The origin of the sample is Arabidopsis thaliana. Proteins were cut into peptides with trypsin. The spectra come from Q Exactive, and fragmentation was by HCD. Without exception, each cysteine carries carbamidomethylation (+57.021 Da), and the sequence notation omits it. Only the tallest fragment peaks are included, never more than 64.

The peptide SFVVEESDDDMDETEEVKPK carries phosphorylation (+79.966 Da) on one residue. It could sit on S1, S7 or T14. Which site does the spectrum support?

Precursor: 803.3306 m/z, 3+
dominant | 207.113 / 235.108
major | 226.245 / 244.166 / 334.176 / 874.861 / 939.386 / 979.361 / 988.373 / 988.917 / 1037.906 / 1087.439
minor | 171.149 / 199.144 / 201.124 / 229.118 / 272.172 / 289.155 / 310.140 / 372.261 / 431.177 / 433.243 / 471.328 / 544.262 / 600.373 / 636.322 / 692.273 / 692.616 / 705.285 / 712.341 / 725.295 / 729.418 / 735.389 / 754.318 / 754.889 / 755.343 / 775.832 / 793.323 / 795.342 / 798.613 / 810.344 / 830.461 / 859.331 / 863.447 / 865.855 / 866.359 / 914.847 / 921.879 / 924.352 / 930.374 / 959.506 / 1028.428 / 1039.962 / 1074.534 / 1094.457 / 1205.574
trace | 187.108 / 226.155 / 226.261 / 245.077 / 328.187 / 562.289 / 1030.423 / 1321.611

The ions b2 at 235.108, b3 at 334.176 and y17^2+ at 1037.906 fit S7 and not S1. S7 accounts for y7 at 830.461, y8 at 959.506 and y9 at 1074.534, which T14 cannot do. Modified at S7: SFVVEES(ph)DDDMDETEEVKPK.

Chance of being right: 0.99
Fragment matches: 244.17 -> y2 +PK, 372.26 -> y3 +K, 471.33 -> y4 +V, 600.37 -> y5 +E, 729.42 -> y6 +E, 830.46 -> y7 +T, 959.51 -> y8 +E, 1074.53 -> y9 +D, 1205.57 -> y10 +M, 775.83 -> y13^2+ +DDD, 859.33 -> y14^2+ +S(ph), 988.37 -> y16^2+ +EE, 1037.91 -> y17^2+ +V, 692.27 -> y17^3+, 1087.44 -> y18^2+ +V, 725.30 -> y18^3+, 235.11 -> b2 +SF, 334.18 -> b3 +V, 433.24 -> b4 +V, 562.29 -> b5 +E, 226.16 -> y2-18, 810.34 -> y14-98^2+, 874.86 -> y15-98^2+, 914.85 -> y15-18^2+, 939.39 -> y16-98^2+, 979.36 -> y16-18^2+, 988.92 -> y17-98^2+, 207.11 -> a2, 171.15 -> VV-28 internal, 199.14 -> VV internal, 201.12 -> VE-28 internal, 229.12 -> VE internal, 245.08 -> DE internal, 328.19 -> VVE internal